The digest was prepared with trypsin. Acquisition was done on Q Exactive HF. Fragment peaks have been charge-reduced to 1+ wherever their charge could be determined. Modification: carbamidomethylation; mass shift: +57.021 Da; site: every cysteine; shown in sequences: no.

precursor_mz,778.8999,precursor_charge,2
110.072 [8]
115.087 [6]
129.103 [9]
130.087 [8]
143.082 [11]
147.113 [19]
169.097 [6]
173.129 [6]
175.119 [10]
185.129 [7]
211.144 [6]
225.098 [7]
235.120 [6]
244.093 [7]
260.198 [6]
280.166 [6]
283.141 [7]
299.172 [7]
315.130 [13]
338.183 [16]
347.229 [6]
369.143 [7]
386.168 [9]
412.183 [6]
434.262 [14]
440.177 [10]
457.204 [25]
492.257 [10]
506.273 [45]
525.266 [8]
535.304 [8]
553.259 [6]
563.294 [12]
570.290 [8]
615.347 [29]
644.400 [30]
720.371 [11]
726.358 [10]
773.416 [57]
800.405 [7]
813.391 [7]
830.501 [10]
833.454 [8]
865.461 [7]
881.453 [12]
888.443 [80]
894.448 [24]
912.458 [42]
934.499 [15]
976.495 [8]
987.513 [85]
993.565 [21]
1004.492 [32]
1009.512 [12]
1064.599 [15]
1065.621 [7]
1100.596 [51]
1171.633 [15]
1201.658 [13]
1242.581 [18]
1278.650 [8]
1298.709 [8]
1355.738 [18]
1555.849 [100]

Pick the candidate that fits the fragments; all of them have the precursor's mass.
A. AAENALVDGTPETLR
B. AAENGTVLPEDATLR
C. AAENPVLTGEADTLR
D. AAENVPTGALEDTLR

The peptide is AAENALVDGTPETLR (A). In terms of matched b and y ions, the counts are 11 for A, 4 for B, 4 for C and 4 for D.

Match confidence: 0.99
Assignments:
ion	m/z
a2	115.087
b2	143.082
y1	175.119
internal NAL	299.172
internal AEN	315.130
b4-NH3	369.143
b4	386.168
b5-NH3	440.177
b5	457.204
b6-NH3	553.259
b6	570.290
y5	615.347
y7	773.416
y8	888.443
y9	987.513
y10	1100.596
y11	1171.633